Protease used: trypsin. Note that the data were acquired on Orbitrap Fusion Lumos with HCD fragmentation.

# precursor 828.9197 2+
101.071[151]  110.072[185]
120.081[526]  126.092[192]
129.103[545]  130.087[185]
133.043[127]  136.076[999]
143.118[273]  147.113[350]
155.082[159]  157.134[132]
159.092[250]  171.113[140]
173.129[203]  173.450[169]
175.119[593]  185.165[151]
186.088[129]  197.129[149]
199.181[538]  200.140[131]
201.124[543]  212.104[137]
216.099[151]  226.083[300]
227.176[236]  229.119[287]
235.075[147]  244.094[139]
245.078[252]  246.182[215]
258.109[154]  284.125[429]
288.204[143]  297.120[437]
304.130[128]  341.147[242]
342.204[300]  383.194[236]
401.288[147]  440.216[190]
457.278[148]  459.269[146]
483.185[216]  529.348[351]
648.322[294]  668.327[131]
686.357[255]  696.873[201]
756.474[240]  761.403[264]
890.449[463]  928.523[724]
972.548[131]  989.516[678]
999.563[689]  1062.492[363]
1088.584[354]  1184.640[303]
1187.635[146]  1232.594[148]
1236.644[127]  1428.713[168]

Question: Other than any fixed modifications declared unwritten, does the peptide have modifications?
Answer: None.

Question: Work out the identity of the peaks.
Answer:
m/z 147.11: y1+ +K
m/z 246.18: y2+ +V
m/z 648.32: y6+
m/z 761.40: y7+ +I
m/z 890.45: y8+ +E
m/z 989.52: y9+ +V
m/z 1088.58: y10+ +V
m/z 686.36: y13++ +PGE
m/z 229.12: b2+ +DL
m/z 383.19: b4+ +GP
m/z 440.22: b5+ +G
m/z 668.33: b7+ +EV
m/z 129.10: y1-H2O+
m/z 130.09: y1-NH3+
m/z 201.12: a2+
m/z 212.10: int GPG
m/z 284.13: int PGE
m/z 341.15: int GPGE
m/z 342.20: int VEI

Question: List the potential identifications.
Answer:
1. DLGPGEVVEITADDVK	almost certain